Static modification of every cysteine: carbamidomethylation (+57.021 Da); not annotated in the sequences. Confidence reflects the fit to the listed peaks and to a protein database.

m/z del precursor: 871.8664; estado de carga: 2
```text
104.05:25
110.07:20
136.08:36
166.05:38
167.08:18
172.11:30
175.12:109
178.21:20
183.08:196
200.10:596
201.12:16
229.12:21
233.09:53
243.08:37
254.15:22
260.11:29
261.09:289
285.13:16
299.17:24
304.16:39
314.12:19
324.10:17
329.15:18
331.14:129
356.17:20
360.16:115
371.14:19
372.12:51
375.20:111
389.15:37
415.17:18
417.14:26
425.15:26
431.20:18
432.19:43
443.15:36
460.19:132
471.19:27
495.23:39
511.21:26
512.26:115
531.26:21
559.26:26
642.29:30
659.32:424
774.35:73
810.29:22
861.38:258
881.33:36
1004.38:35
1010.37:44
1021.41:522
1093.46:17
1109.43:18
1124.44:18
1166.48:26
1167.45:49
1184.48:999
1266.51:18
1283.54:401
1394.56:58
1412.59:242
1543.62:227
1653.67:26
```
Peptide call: AQMEVYCSDFHAER 99%
PTMs: only the fixed ones
Elemental formula: C73H107N21O25S2
Share of listed intensity explained: 91%
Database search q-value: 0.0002
Peaks accounted for:
```text
104.05:25 = M immonium
110.07:20 = H immonium
136.08:36 = Y immonium
166.05:38 = n/a
167.08:18 = n/a
172.11:30 = a2
175.12:109 = y1
178.21:20 = n/a
183.08:196 = b2-NH3
200.10:596 = b2
201.12:16 = int. EV-CO
229.12:21 = int. EV
233.09:53 = int. ME-CO
243.08:37 = int. ME-H2O
254.15:22 = n/a
260.11:29 = int. QM
261.09:289 = int. ME
285.13:16 = int. FH
299.17:24 = n/a
304.16:39 = y2
314.12:19 = b3-NH3
324.10:17 = int. YC
329.15:18 = n/a
331.14:129 = b3
356.17:20 = int. FHA
360.16:115 = int. MEV
371.14:19 = int. QME-H2O
372.12:51 = n/a
375.20:111 = y3
389.15:37 = int. QME
415.17:18 = n/a
417.14:26 = n/a
425.15:26 = n/a
431.20:18 = y7^2
432.19:43 = a4
443.15:36 = n/a
460.19:132 = b4
471.19:27 = n/a
495.23:39 = y4-NH3
511.21:26 = y8^2
512.26:115 = y4
531.26:21 = a5
559.26:26 = b5
642.29:30 = y5-NH3
659.32:424 = y5
774.35:73 = y6
810.29:22 = n/a
861.38:258 = y7
881.33:36 = n/a
1004.38:35 = y8-NH3
1010.37:44 = n/a
1021.41:522 = y8
1093.46:17 = n/a
1109.43:18 = n/a
1124.44:18 = n/a
1166.48:26 = n/a
1167.45:49 = y9-NH3
1184.48:999 = y9
1266.51:18 = y10-NH3
1283.54:401 = y10
1394.56:58 = n/a
1412.59:242 = y11
1543.62:227 = y12
1653.67:26 = y13-H2O
```

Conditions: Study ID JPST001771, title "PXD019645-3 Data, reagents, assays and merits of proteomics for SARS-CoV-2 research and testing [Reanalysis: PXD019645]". Peptides were produced with trypsin as the protease. MS instrument: Orbitrap Fusion Lumos.